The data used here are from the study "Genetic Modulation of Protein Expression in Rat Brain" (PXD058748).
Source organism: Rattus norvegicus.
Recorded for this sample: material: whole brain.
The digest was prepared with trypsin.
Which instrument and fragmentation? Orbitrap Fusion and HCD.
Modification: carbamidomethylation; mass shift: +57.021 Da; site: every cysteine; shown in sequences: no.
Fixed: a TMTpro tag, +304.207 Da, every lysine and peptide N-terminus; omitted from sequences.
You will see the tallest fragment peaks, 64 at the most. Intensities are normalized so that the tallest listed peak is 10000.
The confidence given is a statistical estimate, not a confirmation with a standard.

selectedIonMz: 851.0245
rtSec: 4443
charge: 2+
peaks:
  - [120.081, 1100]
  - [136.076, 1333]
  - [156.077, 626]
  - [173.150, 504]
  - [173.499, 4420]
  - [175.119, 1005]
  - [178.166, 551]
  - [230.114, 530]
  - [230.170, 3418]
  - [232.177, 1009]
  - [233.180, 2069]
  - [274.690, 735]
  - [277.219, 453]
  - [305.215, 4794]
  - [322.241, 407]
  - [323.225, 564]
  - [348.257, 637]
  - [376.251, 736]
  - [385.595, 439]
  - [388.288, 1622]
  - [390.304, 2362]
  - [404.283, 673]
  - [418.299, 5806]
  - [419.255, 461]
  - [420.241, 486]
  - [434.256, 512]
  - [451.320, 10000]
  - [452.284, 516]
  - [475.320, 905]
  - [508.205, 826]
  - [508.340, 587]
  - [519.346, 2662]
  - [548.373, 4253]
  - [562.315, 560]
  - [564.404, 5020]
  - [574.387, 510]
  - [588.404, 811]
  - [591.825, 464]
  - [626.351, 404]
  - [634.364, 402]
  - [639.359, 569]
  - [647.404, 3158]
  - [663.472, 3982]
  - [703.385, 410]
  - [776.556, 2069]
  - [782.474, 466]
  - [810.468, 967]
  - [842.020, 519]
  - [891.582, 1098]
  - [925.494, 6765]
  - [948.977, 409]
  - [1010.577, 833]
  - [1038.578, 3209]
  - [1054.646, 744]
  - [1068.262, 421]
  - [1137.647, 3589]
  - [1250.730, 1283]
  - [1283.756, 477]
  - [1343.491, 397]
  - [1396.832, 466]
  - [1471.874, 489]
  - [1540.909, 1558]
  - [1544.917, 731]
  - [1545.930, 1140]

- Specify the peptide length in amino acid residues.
  The peptide has 9 residues.

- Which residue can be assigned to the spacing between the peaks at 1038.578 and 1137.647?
  gap=99.069; residue=valine (V); residue mass=99.068

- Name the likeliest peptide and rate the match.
  LTQYDIVIK
Estimated probability: 0.99

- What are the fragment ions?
  451.320,y1
564.404,y2
663.472,y3
776.556,y4
891.582,y5
1054.646,y6
1283.756,y8
418.299,b1
519.346,b2
647.404,b3
810.468,b4
925.494,b5
1038.578,b6
1137.647,b7
1250.730,b8
390.304,a1
782.474,a4
1010.577,a6
842.020,prec-H2O++
230.114,TQ internal
508.205,TQYD internal
136.076,imm. Y
305.215,whole tag

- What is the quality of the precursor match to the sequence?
  The theoretical value, m/z 851.0258, yields a relative error of -1.5 ppm.